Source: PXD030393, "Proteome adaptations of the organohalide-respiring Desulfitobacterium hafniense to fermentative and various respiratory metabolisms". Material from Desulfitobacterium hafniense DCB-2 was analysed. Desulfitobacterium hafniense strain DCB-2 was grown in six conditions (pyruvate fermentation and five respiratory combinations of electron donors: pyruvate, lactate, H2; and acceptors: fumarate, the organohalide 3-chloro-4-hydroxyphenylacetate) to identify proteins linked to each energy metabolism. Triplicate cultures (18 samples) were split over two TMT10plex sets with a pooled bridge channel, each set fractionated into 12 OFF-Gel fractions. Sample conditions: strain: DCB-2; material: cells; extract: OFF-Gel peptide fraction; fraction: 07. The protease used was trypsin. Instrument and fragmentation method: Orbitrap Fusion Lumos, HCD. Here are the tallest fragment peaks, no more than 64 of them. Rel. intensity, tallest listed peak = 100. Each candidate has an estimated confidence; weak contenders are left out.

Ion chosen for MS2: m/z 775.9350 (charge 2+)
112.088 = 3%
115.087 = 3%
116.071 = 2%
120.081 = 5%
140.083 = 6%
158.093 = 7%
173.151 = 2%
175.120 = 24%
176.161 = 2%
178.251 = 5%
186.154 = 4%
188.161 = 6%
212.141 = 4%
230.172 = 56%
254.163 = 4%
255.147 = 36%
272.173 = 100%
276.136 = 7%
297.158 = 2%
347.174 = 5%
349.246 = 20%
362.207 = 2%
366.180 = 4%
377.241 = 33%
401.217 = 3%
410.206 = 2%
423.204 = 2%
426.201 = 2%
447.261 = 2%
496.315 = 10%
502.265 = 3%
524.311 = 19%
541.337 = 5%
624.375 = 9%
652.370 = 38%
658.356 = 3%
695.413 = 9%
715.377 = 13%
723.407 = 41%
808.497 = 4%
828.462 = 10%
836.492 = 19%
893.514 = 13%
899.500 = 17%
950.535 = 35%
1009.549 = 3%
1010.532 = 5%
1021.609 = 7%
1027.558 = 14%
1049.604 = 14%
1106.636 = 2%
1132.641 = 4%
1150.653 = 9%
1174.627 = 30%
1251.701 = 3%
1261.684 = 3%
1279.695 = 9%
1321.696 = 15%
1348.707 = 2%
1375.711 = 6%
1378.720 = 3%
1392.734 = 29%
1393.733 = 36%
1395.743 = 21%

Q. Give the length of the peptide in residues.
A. 12 residues.

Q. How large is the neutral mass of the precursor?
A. 1549.855 Da, the result of (m/z minus 1.00728) times 2.

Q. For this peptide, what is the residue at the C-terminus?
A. Arginine, i.e. R.

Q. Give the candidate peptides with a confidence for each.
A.
#1 (+229.16)-FFQALGGVTEPR, near certain, 99%

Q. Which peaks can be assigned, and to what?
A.
mz,ion
272.173,y2
230.172,tag ion
723.407,b4
652.370,b3
255.147,y2-NH3
950.535,b7
377.241,b1
1174.627,y11
175.120,y1
349.246,a1
524.311,b2
836.492,b5
899.500,y9
1049.604,b8
1027.558,y10
715.377,y7
893.514,b6
828.462,y8
496.315,a2
624.375,a3
1279.695,b10
695.413,a4
1150.653,b9
158.093,y1-NH3
1021.609,a8
276.136,internal-FQ
347.174,internal-FQA
120.081,immonium F
1010.532,y10-NH3
254.163,y2-H2O
808.497,a5
1132.641,b9-H2O
658.356,y6
1251.701,a10
112.088,immonium R-NH3
1009.549,y10-H2O
502.265,y4
1261.684,b10-H2O
401.217,y3